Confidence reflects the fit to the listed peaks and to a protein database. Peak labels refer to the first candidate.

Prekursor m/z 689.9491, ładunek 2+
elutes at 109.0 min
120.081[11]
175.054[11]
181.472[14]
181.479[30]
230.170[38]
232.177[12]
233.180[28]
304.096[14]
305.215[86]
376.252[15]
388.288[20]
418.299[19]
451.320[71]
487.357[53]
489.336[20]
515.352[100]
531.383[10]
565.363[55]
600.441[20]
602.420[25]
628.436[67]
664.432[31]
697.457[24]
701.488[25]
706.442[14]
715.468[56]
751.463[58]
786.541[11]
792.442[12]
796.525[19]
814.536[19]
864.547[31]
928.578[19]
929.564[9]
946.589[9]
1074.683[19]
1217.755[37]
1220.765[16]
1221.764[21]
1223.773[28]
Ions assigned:
451.320 → y1 +K[+304.2071]
565.363 → y2 +N
664.432 → y3 +V
751.463 → y4 +S
864.547 → y5 +L
515.352 → b2 +[+304.2071]-PL
628.436 → b3 +L
715.468 → b4 +S
814.536 → b5 +V
928.578 → b6 +N
697.457 → b4-H2O
796.525 → b5-H2O
487.357 → a2
600.441 → a3
786.541 → a5
305.215 → tag ion
Putative peptide: [+304.2071]-PLLSVNK[+304.2071]
ID confidence: 0.98
Theoretical neutral mass: 1377.8841 Da; Error: -0.3 ppm; Intensity explained: 61%; Bond coverage: 5 of 6; Precursor neutral mass: 1377.884 Da; Order not shown by the fragments: P1-L2

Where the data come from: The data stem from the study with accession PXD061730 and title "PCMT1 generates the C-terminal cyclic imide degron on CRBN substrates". Organisms in this study: Homo sapiens and Mus musculus. Sample conditions: run type: fraction series; material: hippocampus; tmt channels: wild type and Crbn knockout mice (4 each); fraction: 10. Peptides were generated by digestion with trypsin. Recorded with HCD fragmentation (instrument: Orbitrap Eclipse).